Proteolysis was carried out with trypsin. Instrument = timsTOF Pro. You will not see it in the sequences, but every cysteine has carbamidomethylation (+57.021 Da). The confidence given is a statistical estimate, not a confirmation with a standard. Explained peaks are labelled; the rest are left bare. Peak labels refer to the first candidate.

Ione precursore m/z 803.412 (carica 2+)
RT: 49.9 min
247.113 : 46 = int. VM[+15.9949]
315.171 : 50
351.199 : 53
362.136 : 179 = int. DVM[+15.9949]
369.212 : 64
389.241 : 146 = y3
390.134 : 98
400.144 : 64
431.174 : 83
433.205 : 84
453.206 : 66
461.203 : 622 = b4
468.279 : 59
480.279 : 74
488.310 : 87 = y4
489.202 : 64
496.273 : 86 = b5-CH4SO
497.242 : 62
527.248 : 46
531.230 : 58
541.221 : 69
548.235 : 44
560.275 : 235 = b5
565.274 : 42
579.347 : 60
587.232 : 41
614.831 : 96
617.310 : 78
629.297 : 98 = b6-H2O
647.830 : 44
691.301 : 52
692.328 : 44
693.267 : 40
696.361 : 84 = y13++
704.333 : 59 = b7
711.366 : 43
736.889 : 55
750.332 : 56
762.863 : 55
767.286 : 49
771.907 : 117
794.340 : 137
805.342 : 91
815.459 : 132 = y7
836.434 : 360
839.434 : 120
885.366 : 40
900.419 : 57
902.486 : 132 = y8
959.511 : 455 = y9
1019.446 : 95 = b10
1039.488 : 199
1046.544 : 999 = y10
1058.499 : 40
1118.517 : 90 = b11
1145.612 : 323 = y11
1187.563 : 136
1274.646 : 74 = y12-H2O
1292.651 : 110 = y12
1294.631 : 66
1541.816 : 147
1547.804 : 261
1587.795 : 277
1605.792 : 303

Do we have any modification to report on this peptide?
Yes (oxidation on M4).

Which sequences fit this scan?
VDVM[+15.9949]VSGSNNVVEIK
Certainty: 99%

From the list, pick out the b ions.
b4, b5, b7, b10 and b11.

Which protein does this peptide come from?
trypsin (LOC113041663, A0A6P6J7B0, Carassius auratus), residues 127 to 141.